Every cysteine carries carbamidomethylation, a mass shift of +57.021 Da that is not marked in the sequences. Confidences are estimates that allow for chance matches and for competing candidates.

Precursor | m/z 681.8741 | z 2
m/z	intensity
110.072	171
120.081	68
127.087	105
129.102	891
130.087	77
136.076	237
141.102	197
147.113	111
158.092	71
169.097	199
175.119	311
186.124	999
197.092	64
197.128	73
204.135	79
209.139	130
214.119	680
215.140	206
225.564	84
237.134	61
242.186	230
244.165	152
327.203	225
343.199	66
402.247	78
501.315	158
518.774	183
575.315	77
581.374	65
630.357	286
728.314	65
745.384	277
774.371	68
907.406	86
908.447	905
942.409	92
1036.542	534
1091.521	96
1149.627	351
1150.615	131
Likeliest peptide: NVLKYDEVLNR
Confidence: very high
Modified residues: none
Chemical formula: C60H99N17O19
Monoisotopic mass: 1361.7303 Da
Precursor mass error: +2.4 ppm
Share of listed intensity explained: 63%
Bond coverage: 8 of 10
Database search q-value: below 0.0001
From protein: Protein translocase subunit SecA (secA, A0ABY6I8V9)
Position in protein: 651-661
Observed mass: 1361.734 Da
Annotated peaks:
mz,ion
186.12,a2
908.45,y7
214.12,b2
1036.54,y8
1149.63,y9
175.12,y1
630.36,y5
745.38,y6
136.08,imm. Y
242.19,internal-LK
327.20,b3
518.77,y8(2+)
501.32,y4
402.25,y3
575.32,y9(2+)
158.09,y1-NH3
197.09,b2-NH3

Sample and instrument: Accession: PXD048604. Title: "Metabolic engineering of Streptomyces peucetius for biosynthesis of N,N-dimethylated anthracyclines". Material from Streptomyces peucetius subsp. caesius was analysed. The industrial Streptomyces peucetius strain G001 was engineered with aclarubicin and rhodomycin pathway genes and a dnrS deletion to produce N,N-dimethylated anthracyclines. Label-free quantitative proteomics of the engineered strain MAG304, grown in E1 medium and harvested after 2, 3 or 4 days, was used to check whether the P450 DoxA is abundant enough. Digestion protease: trypsin. For these measurements the instrument was Q Exactive HF and fragmentation was done by HCD.